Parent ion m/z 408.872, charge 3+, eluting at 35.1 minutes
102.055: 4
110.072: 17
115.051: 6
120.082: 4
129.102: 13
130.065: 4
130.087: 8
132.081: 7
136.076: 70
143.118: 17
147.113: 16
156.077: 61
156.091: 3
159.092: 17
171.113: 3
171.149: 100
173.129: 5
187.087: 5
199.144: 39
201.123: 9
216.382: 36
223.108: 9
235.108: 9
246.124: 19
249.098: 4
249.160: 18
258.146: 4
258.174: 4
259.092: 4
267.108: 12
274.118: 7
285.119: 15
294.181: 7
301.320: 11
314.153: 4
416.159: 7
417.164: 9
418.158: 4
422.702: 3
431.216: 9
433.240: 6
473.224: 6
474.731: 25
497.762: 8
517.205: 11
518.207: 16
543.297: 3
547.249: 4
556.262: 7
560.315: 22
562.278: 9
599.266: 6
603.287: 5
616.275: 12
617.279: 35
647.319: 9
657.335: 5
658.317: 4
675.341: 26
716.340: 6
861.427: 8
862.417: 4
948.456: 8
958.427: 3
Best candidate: LYSWDQREK
Chance of being right: 99%
Intensity explained: 33% | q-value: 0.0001 | Species: Mus musculus | Observed mass: 1223.594 Da
Peak assignments: 147.11 -> y1+ +K; 560.32 -> y4+ +QRE; 675.34 -> y5+ +D; 861.43 -> y6+ +W; 431.22 -> y6++; 948.46 -> y7+ +S; 474.73 -> y7++; 556.26 -> y8++ +Y; 129.10 -> y1-H2O+; 130.09 -> y1-NH3+; 258.15 -> y2-H2O+; 657.34 -> y5-H2O+; 658.32 -> y5-NH3+; 422.70 -> y6-NH3++; 249.16 -> a2+; 517.21 -> internal SWDQ; 102.06 -> imm. E; 136.08 -> imm. Y; 159.09 -> imm. W

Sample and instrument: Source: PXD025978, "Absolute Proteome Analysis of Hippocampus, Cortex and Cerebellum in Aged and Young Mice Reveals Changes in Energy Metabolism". The sample comes from Mus musculus. Recorded for this sample: strain: C57BL/10J; extract: SDS lysate, MED FASP LysC and trypsin digest. The proteins underwent trypsin digestion. MS2 spectra: HCD, acquired on Q Exactive HF.